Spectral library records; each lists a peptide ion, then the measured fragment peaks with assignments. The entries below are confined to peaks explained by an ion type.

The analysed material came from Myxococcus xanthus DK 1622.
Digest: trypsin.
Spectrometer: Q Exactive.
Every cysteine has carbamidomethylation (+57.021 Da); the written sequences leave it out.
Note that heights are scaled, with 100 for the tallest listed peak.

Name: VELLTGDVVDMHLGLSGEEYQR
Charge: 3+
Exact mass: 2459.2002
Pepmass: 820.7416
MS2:
1534.691 [14%] = y13
1419.667 [12%] = y12
1288.636 [18%] = y11
1172.571 [5%] = b11
1151.574 [25%] = y10
1116.547 [14%] = y20^2
1060.004 [20%] = y19^2
1038.489 [46%] = y9
1003.471 [46%] = y18^2
981.468 [8%] = y8
952.941 [16%] = y17^2
924.446 [11%] = y16^2
868.381 [19%] = y7
866.920 [8%] = y15^2
781.352 [11%] = y6
767.851 [8%] = y13^2
710.345 [11%] = y12^2
466.241 [5%] = y3
342.203 [36%] = b3
274.104 [10%] = internal TGD
229.119 [100%] = b2
227.176 [9%] = internal LL
215.139 [12%] = internal LT
201.124 [41%] = a2
199.181 [13%] = internal LL-CO
197.129 [8%] = internal LT-H2O
187.144 [9%] = internal LT-CO
175.119 [27%] = y1
171.113 [5%] = internal LG
Assignment confidence: 0.99